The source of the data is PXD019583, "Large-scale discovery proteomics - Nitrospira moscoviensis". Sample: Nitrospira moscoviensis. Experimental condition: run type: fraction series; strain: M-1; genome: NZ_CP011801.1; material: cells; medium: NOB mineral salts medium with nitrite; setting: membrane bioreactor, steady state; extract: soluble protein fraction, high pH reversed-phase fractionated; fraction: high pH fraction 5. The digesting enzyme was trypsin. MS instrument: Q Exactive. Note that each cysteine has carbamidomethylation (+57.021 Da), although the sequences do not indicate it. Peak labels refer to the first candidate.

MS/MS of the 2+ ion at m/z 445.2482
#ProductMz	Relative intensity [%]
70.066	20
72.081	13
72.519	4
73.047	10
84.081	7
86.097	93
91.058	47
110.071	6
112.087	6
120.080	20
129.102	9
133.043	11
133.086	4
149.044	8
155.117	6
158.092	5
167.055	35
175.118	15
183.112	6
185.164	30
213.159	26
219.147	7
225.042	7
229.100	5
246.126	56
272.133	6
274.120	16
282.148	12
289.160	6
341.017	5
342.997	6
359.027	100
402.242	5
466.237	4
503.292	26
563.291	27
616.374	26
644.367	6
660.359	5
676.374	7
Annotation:
ion	m/z
y1+ +R	175.118
y3+ +GG	289.160
y4+ +I	402.242
y5+ +T	503.292
y6+ +I	616.374
b2+ +CL	274.120
y1-NH3+	158.092
y3-NH3+	272.133
a1+	133.043
a2+	246.126
immonium L/I	86.097
immonium R-NH3	112.087
Sequences that fit:
* CLITIGGR: 0.99
Modified residues: only the fixed ones
Elemental formula: C37H68N12O11S
Monoisotopic mass: 888.4851 Da
Error: -3.7 ppm
Bond coverage: 5 of 7
Source protein: Putative Sugar nucleotidyltransferase (NITMOv2_0604, A0A0K2G7Y4)
Species: Nitrospira moscoviensis
Observed mass: 888.482 Da